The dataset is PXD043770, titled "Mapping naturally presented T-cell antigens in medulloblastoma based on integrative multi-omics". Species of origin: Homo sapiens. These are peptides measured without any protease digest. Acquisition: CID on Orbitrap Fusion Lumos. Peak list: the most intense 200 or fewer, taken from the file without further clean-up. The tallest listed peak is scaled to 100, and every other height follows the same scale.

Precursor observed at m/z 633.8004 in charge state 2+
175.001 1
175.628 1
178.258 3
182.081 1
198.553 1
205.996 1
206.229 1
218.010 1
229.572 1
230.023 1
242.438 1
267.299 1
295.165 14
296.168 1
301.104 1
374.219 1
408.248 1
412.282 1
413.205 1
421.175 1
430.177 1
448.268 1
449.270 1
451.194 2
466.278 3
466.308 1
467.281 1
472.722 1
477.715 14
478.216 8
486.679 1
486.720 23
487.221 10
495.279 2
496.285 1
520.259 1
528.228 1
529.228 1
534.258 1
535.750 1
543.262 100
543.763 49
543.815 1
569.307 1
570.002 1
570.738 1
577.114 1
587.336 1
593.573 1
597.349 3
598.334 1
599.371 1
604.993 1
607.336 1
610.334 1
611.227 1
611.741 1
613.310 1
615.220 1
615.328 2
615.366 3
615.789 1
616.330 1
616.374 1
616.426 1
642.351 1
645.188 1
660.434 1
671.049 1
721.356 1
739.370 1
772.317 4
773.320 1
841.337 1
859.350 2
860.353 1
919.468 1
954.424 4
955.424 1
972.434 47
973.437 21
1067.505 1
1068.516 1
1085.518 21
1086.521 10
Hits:
- TPVDDPM[+15.9949]SLLY: 99%
PTMs: oxidation on M7
Monoisotopic mass: 1265.5850 Da
Share of listed intensity explained: 36%
Cleavages seen: 6 of 10
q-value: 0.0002
Source protein: DNA-binding protein inhibitor ID-2 (ID2, Q02363)
Protein's organism: Homo sapiens
Residues whose order the peaks leave open: T1-D4, P6-M7
Annotated peaks: y1 (182.081); y2 (295.165); y2 13C (296.168); y3 (408.248); b4 (413.205); y4 (495.279); y4 13C (496.285); b5 (528.228); b5 13C (529.228); y6-H2O (721.356); y6 (739.370); b7 (772.317); b7 13C (773.320); b8-H2O (841.337); b8 (859.350); b8 13C (860.353); b9-H2O (954.424); b9-H2O 13C (955.424); b9 (972.434); b9 13C (973.437); b10-H2O (1067.505); b10-H2O 13C (1068.516); b10 (1085.518); b10 13C (1086.521)